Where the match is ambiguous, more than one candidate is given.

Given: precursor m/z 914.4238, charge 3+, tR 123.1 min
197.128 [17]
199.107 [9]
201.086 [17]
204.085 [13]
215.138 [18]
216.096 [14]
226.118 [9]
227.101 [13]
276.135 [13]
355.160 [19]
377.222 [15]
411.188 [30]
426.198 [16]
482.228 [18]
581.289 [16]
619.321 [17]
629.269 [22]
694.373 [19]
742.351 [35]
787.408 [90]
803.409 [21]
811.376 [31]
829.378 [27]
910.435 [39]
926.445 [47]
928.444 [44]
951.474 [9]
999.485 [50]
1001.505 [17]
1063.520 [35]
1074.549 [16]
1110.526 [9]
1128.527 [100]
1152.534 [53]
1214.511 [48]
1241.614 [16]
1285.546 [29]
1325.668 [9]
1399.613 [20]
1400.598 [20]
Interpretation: AYHEQLSVAEITNAC[Trioxidation]FEPANQMVK - probable
PTMs: trioxidation on C15
Calculated mass: 2740.2473 Da
Precursor mass error: +0.8 ppm
Cleavages seen: 14 of 23
Precursor neutral mass: 2740.250 Da
Residues the ladder does not order: A1-Q5, F16-E17, P18-A19, N20-Q21, M22-K24
Peaks accounted for:
m/z 197.128: int(IT-H2O)
m/z 199.107: int(EP-CO)
m/z 201.086: int(AE)
m/z 215.138: int(IT)
m/z 216.096: int(TN)
m/z 227.101: int(EP)
m/z 377.222: y3+
m/z 619.321: y5+
m/z 629.269: b5+
m/z 742.351: b6+
m/z 787.408: y7+
m/z 811.376: b7-H2O+
m/z 829.378: b7+
m/z 910.435: b8-H2O+
m/z 928.444: b8+
m/z 999.485: b9+
m/z 1063.520: y9+
m/z 1110.526: b10-H2O+
m/z 1128.527: b10+
m/z 1214.511: y10+
m/z 1241.614: b11+
m/z 1285.546: y11+
m/z 1399.613: y12+

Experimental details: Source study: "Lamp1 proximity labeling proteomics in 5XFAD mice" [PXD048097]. Species of origin: Mus musculus. Sample conditions: treatment: proximity labeling with Lamp1 bait. The sample was digested using trypsin. The instrument in this experiment was Q Exactive; ions were fragmented by HCD.